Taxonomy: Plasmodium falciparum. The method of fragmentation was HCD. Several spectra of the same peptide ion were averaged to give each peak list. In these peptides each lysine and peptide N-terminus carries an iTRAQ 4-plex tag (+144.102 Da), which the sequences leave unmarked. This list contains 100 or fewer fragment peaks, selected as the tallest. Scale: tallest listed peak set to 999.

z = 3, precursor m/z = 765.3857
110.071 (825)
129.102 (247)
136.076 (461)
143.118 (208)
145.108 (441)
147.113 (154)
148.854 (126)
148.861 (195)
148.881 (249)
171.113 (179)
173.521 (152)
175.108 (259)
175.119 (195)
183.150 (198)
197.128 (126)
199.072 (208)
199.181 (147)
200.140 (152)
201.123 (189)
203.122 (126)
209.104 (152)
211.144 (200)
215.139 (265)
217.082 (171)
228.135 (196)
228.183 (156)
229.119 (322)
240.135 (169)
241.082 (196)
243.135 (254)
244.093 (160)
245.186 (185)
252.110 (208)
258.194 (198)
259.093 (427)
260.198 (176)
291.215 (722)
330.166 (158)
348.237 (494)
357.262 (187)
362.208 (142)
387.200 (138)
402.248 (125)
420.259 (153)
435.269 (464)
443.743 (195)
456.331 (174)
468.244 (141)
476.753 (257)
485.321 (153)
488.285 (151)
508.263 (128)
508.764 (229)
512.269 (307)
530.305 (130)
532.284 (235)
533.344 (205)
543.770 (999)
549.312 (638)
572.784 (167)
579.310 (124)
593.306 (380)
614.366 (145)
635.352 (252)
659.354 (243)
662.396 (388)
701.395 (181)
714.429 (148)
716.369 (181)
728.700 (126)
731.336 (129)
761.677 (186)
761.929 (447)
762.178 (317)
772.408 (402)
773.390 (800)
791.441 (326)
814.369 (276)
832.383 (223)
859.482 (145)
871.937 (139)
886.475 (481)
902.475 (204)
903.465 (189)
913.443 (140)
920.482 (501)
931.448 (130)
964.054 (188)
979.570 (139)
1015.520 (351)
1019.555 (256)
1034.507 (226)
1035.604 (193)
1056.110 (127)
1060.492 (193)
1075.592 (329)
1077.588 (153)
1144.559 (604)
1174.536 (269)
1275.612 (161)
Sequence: VAGTGEGGLEEMVEELNSGK
Assignment confidence: secure, 99%
Alternative assignments: n/a
PTMs: only the fixed ones
Elemental formula: C90[13C]6H160N24[15N]2O36S
Calculated mass: 2293.1351 Da
Residues the ladder does not order: V1-G5
Interpreted peaks: {"291.215": "y1 +K", "348.237": "y2 +G", "435.269": "y3 +S", "549.312": "y4 +N", "662.396": "y5 +L", "791.441": "y6 +E", "920.482": "y7 +E", "1019.555": "y8 +V", "530.305": "b5", "659.354": "b6 +E", "716.369": "b7 +G", "773.390": "b8 +G", "886.475": "b9 +L", "1015.520": "b10 +E", "1144.559": "b11 +E", "1275.612": "b12 +M", "532.284": "y4-NH3", "902.475": "y7-H2O", "903.465": "y7-NH3", "228.135": "int(GGL)", "244.093": "int(GEG)", "145.108": "cleaved tag"}